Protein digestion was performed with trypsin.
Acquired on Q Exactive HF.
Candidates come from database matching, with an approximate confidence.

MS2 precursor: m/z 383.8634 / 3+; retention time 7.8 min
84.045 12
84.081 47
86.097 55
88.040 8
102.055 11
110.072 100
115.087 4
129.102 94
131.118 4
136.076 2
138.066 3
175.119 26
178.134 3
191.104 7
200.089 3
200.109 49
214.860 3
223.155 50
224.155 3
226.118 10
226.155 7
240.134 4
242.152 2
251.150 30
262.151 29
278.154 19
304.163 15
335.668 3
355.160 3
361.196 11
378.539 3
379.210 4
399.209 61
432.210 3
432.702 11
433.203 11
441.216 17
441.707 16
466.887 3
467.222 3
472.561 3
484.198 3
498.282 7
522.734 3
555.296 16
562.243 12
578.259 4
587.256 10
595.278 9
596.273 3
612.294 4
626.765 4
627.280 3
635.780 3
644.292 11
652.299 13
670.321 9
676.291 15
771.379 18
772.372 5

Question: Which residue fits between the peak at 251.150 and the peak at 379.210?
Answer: They sit 128.060 apart, and that matches glutamine (Q) (residue mass 128.059).

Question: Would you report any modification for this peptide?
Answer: None.

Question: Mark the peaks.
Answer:
y1: 175.119
y2: 262.151
y3: 399.209
y3(2+): 200.109
y4: 498.282
y5: 555.296
y5(2+): 278.154
y6: 670.321
y6(2+): 335.668
y7: 771.379
b2: 251.150
b3: 379.210
b5: 595.278
b6: 652.299
y3-18(2+): 191.104
y8-18(2+): 441.216
y8-17(2+): 441.707
b3-18: 361.196
b5-17: 578.259
a2: 223.155
int IQ: 242.152
immonium Q-17: 84.045
immonium L/I: 86.097
immonium D: 88.040
immonium H: 110.072

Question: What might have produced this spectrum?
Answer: HIQTDGVHSR (prob. 99%)

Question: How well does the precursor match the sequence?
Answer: theoretical_mz=383.8635; error=-0.3 ppm.

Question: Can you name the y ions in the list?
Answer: y1, y2, y3, y4, y5, y6 and y7.